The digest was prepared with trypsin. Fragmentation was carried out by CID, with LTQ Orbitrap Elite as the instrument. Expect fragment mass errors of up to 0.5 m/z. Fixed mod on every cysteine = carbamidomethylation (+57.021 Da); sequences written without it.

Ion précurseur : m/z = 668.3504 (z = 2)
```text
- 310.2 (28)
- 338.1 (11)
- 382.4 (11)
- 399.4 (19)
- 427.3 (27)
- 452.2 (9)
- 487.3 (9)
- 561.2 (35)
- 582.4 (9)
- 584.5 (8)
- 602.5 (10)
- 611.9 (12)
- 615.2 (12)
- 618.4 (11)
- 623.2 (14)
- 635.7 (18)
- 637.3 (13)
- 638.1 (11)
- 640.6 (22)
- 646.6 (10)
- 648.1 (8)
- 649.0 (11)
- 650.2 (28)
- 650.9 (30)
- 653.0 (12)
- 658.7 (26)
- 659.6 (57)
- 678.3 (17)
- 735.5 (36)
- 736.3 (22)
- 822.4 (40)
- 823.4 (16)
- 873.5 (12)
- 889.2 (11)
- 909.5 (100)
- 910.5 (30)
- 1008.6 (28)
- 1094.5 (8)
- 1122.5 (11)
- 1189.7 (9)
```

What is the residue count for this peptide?
Residue count: 15.

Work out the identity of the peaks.
909.5 y11; 659.6 prec-H2O 2+; 822.4 y10; 735.5 y9; 561.2 y13 2+; 910.5 y11 13C; 310.2 b3-H2O; 1008.6 y12; 427.3 b4; 736.3 y9 13C; 640.6 b7-H2O; 399.4 a4; 678.3 y8; 823.4 y10 13C; 611.9 y14 2+; 1189.7 b14

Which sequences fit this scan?
ITLVSSGGGAM[Oxidation]GAAK
Estimated confidence: 99%
Alternative assignments: -

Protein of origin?
Flotillin (FLOT1, A0A8I3N2F7), residues 378 to 392.